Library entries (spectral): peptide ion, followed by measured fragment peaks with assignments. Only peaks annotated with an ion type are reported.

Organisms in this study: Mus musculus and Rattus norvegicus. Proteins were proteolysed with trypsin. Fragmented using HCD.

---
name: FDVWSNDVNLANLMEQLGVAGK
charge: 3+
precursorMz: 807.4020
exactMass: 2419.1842
mz: [101.07, 102.06, 104.05, 120.08, 129.07, 129.10, 130.09, 147.11, 159.09, 186.09, 200.14, 204.13, 214.12, 228.13, 235.11, 263.10, 275.17, 286.16, 299.17, 317.11, 329.15, 362.17, 374.24, 389.15, 416.17, 431.26, 520.25, 544.35, 548.24, 655.38, 672.40, 801.45, 864.35, 928.46, 932.48, 963.42, 1045.57, 1060.44, 1077.46, 1159.60, 1230.64]
intensity: [15, 11, 16, 97, 10, 39, 12, 32, 45, 12, 38, 53, 16, 34, 20, 75, 88, 16, 23, 23, 16, 43, 20, 16, 11, 77, 15, 50, 24, 23, 35, 78, 27, 16, 100, 23, 36, 21, 41, 53, 34]
ion: ["imm. Q", "imm. E", "imm. M", "imm. F", "int AG", "y1-18", "y1-17", "y1", "imm. W", "int AN", "int NL-28", "y2", "int VN", "int NL", "a2", "b2", "y3", "int VW", "int NLA", "int SND", "int NDV", "b3", "y4", "int MEQ", "int SNDV", "y5", "a4", "y6", "b4", "y7-17", "y7", "y8", "b7", "y18-17^2", "y9", "b8", "y10", "b9-17", "b9", "y11", "y12"]
Certainty: 0.99

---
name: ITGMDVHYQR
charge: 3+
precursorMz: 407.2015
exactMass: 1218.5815
mz: [104.05, 110.07, 136.07, 175.12, 187.14, 302.15, 303.18, 304.10, 351.69, 405.15, 409.20, 466.24, 474.72, 503.23, 553.75, 603.30, 702.37, 817.39]
intensity: [34, 75, 26, 100, 39, 47, 24, 29, 16, 22, 20, 68, 17, 37, 25, 90, 29, 46]
ion: ["imm. M", "imm. H", "imm. Y", "y1", "a2", "y4^2", "y2", "int GMD", "y5^2", "int TGMD", "y6^2", "y3", "y7^2", "y8^2", "y9^2", "y4", "y5", "y6"]
Certainty: 0.99

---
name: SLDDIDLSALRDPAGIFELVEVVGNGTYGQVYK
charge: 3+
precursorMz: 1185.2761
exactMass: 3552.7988
mz: [120.08, 129.10, 130.09, 147.11, 173.13, 201.12, 229.12, 277.12, 298.14, 310.18, 390.20, 409.24, 431.18, 594.32, 659.29, 757.38, 770.39, 772.36, 826.92, 841.40, 858.43, 915.45, 964.97, 965.48, 1012.48, 1021.53, 1029.50, 1069.50, 1086.52, 1168.57, 1199.61, 1284.65, 1314.63, 1413.69, 1482.71, 1652.83]
intensity: [14, 11, 6, 13, 10, 8, 11, 18, 7, 26, 10, 16, 10, 21, 11, 23, 9, 10, 12, 6, 11, 18, 14, 29, 10, 10, 35, 11, 100, 10, 13, 20, 16, 18, 8, 25]
ion: ["imm. F", "y1-18", "y1-17", "y1", "a2", "b2", "int LD", "int FE", "b3-18", "y2", "int IFE", "y3", "b4", "y5", "b6", "y6", "b15^2", "b7", "b16^2", "b8-18", "y7", "y8", "b18^2", "b18^2 isotope", "y9-17", "b19^2", "y9", "y10-17", "y10", "y11-17", "b11", "y12", "b12", "y13", "b14", "b16"]
Certainty: 0.99